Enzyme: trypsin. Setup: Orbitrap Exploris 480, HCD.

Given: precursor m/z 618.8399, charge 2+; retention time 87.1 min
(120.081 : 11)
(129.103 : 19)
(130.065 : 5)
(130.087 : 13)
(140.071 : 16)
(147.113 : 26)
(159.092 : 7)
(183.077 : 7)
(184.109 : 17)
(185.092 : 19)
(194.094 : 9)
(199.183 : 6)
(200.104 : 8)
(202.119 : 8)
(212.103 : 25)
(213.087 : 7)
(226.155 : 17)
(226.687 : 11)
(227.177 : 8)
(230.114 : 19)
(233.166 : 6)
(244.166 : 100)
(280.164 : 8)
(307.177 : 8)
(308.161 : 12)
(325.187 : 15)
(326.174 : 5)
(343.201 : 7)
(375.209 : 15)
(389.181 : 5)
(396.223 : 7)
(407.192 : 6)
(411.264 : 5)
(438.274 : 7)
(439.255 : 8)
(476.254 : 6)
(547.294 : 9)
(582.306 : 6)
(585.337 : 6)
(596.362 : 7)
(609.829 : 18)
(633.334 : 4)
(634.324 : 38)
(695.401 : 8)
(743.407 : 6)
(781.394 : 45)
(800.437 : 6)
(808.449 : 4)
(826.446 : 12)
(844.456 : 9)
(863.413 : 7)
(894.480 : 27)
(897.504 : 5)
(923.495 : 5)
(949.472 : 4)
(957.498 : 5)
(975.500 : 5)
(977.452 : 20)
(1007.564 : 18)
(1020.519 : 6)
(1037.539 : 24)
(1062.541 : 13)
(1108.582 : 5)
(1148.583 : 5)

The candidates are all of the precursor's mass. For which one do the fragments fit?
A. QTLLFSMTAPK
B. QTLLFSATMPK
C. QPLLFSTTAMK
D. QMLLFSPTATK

B, QTLLFSATMPK. Per candidate, the matched b and y ions number 9 for A, 11 for B, 1 for C and 2 for D.

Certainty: 90%
Fragment assignments: 147.11 [y1]; 244.17 [y2]; 375.21 [y3]; 476.25 [y4]; 547.29 [y5]; 634.32 [y6]; 781.39 [y7]; 894.48 [y8]; 1007.56 [y9]; 230.11 [b2]; 343.20 [b3]; 129.10 [y1-H2O]; 130.09 [y1-NH3]; 226.16 [y2-H2O]; 212.10 [b2-H2O]; 213.09 [b2-NH3]; 325.19 [b3-H2O]; 326.17 [b3-NH3]; 438.27 [b4-H2O]; 439.26 [b4-NH3]; 585.34 [b5-H2O]; 743.41 [b7-H2O]; 844.46 [b8-H2O]; 975.50 [b9-H2O]; 202.12 [a2]; 609.83 [p-H2O++]; 199.18 [internal LL-CO]; 227.18 [internal LL]; 407.19 [internal FSAT]; 120.08 [immonium F]